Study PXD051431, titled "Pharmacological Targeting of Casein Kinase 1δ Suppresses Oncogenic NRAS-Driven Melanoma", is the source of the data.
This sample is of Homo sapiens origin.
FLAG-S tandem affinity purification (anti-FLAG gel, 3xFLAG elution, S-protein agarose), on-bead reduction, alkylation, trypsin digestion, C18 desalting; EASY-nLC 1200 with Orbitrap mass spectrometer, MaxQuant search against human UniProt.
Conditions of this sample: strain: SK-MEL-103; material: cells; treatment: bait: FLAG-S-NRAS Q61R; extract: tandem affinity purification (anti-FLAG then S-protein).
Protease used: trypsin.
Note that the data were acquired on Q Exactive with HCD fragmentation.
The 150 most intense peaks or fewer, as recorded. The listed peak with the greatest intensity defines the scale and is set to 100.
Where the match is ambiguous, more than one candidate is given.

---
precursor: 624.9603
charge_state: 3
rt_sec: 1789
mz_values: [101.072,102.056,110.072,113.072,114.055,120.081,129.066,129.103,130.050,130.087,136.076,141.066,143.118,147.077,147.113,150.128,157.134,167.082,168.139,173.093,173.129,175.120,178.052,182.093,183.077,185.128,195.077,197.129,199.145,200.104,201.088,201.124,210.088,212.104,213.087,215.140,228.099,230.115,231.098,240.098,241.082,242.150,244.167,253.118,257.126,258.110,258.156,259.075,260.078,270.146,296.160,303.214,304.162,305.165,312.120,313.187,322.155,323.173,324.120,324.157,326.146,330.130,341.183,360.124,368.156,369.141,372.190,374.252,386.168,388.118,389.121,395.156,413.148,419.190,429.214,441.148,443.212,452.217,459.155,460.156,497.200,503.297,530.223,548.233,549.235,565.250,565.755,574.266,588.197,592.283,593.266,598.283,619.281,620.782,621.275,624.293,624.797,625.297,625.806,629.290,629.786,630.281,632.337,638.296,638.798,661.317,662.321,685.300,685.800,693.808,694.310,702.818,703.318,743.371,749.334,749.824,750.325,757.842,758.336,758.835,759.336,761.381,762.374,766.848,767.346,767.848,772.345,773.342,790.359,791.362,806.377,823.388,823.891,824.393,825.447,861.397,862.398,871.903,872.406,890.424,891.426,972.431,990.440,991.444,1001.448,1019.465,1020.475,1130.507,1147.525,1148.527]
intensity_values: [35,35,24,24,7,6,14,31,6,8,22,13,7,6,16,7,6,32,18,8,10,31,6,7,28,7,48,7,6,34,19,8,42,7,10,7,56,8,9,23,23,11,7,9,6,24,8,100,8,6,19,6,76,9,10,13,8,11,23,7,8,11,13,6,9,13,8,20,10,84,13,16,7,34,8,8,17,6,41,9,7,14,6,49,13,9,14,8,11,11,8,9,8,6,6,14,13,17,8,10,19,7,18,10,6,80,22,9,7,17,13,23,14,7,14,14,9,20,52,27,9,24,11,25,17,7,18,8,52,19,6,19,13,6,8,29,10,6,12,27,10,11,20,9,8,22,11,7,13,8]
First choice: (+26)-NSLQEQQEEEEEARK
Estimated confidence: highly likely, 85%
Mods: an acetaldehyde adduct on the N-terminus | Monoisotopic mass: 1871.8497 Da | Mass error: +5.0 ppm | Protein's organism: Homo sapiens | Observed mass: 1871.859 Da | Residues whose order the peaks leave open: none
Assignments:
147.113  y1
303.214  y2
374.252  y3
503.297  y4
632.337  y5
761.381  y6
890.424  y7
1019.465  y8
1147.525  y9
574.266  y9^2
638.296  y10^2
702.818  y11^2
766.848  y12^2
823.388  y13^2
141.066  b1
228.099  b2
341.183  b3
598.283  b5
129.103  y1-H2O
130.087  y1-NH3
743.371  y6-H2O
372.190  y6-H2O^2
872.406  y7-H2O
1001.448  y8-H2O
1130.507  y9-NH3
565.755  y9-NH3^2
629.290  y10-H2O^2
629.786  y10-NH3^2
693.808  y11-H2O^2
757.842  y12-H2O^2
758.336  y12-NH3^2
210.088  b2-H2O
323.173  b3-H2O
324.157  b3-NH3
452.217  b4-NH3
113.072  a1
200.104  a2
313.187  a3
619.281  p-NH3^3
312.120  int(EEA-H2O)
330.130  int(EEA)
368.156  int(QEQ-H2O)
386.168  int(QEQ)
101.072  Imm-Q
102.056  Imm-E
638.798  y10^2 isotope
694.310  y11-H2O^2 isotope
703.318  y11^2 isotope
758.835  y12-NH3^2 isotope
759.336  y12-NH3^2 2nd isotope
767.346  y12^2 isotope
767.848  y12^2 2nd isotope
823.891  y13^2 isotope
824.393  y13^2 2nd isotope
891.426  y7 isotope
1020.475  y8 isotope
1148.527  y9 isotope